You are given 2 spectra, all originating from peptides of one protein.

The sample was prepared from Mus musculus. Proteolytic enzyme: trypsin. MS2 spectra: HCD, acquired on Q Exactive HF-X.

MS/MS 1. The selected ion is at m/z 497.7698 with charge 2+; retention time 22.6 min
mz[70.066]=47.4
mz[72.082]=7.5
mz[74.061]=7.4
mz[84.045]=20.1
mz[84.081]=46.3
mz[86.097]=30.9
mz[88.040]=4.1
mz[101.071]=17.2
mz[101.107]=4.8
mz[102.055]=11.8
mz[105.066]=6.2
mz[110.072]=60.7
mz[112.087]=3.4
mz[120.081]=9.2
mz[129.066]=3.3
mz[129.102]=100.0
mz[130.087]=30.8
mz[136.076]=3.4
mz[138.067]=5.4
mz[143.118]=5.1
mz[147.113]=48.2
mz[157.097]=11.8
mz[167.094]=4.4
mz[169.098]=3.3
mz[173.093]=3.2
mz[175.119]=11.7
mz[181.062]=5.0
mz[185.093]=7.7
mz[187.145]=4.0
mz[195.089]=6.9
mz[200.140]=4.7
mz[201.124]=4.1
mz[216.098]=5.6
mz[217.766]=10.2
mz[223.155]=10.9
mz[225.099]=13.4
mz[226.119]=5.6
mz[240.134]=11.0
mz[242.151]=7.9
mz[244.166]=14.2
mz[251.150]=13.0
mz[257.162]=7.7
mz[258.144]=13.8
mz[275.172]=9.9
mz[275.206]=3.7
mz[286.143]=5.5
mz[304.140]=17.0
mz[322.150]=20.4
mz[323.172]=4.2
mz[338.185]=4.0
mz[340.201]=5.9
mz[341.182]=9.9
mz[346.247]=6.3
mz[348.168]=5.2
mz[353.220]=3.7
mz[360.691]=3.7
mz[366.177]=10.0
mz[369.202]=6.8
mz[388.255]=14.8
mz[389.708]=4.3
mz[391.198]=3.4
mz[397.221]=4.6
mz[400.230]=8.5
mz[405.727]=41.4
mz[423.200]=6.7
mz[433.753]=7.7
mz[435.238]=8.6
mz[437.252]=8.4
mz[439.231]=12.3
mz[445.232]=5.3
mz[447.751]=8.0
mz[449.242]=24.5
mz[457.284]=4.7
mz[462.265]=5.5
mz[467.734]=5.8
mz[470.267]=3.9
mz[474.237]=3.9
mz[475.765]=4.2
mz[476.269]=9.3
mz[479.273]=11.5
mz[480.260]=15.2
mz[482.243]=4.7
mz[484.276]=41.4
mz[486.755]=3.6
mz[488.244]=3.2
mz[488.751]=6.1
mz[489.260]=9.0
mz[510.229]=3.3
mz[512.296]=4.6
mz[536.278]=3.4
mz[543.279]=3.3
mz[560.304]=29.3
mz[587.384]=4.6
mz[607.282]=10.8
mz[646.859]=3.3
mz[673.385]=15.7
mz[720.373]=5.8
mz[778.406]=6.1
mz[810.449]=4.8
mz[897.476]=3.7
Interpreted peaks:
ion	m/z
imm(P)	70.066
imm(Q-NH3)	84.045
imm(K-NH3)	84.081
imm(L/I)	86.097
imm(D)	88.040
imm(Q)	101.071
imm(K)	101.107
imm(H)	110.072
y1-H2O	129.102
y1-NH3	130.087
y1	147.113
a2	157.097
b2	185.093
HI-CO internal	223.155
SH internal	225.099
LQ internal	242.151
HI internal	251.150
y2-H2O	257.162
y2-NH3	258.144
y2	275.172
b6++	304.140
b3	322.150
b7++	360.691
y3	388.255
y7-NH3++	397.221
y7++	405.727
HIGD internal	423.200
b4	435.238
y8++	449.242
b5-H2O	474.237
precursor-NH3++	489.260
y5-NH3	543.279
y5	560.304
b6	607.282
y6	673.385
b7	720.373
y7	810.449
y8	897.476
Candidate sequences: {"PSHIGDLQK": "99%"}

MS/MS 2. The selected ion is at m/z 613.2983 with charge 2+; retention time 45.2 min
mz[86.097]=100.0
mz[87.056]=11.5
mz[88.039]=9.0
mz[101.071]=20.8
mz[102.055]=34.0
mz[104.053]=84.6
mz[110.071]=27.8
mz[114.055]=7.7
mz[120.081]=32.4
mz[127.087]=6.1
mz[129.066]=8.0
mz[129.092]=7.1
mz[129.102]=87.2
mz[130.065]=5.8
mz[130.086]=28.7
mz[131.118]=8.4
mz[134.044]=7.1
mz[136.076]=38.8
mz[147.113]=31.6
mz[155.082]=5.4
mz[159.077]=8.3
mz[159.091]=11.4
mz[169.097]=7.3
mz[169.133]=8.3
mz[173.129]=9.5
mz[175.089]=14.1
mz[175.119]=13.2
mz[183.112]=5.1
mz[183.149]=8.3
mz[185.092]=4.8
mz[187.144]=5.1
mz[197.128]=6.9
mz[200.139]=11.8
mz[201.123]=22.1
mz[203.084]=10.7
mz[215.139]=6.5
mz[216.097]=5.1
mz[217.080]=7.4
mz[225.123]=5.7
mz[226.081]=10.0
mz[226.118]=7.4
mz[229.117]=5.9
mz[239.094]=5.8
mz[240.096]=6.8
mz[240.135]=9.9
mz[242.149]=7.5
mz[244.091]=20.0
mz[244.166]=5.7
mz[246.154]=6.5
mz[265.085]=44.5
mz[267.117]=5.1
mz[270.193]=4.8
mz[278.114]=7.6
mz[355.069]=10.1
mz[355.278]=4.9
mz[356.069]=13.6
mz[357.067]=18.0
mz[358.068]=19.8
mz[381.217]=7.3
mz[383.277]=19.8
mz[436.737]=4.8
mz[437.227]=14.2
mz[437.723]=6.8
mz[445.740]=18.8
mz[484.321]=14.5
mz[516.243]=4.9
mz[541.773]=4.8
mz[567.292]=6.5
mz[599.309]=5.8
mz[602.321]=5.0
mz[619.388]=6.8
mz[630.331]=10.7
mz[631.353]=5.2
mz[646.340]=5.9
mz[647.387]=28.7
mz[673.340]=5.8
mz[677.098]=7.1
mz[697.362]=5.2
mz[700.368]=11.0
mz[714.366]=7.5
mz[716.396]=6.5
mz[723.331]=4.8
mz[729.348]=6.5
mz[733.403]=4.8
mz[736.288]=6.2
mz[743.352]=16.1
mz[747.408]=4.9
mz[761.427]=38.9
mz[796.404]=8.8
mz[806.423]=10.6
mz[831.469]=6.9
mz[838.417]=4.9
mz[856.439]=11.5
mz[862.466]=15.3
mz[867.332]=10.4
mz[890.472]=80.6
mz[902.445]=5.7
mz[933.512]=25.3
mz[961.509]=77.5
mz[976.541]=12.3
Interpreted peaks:
ion	m/z
imm(L/I)	86.097
imm(N)	87.056
imm(D)	88.039
imm(E)	102.055
imm(M)	104.053
y1	134.044
imm(Y)	136.076
y2	265.085
b2	270.193
a3	355.278
b6++	381.217
b3	383.277
b7-H2O++	436.737
b7-NH3++	437.227
b7++	445.740
b4	484.321
a5	619.388
b5	647.387
b6	761.427
b7	890.472
a8	933.512
b8	961.509
Candidate sequences: {"RIITYNEAMD": "99%"}

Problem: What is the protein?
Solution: FMR1-interacting protein NUFIP2 (Nufip2, Q5F2E7).

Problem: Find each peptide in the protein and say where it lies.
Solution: PSHIGDLQK (592-600), RIITYNEAMD (679-688).

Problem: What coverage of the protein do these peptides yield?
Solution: 3% of the sequence (19 out of 692 residues).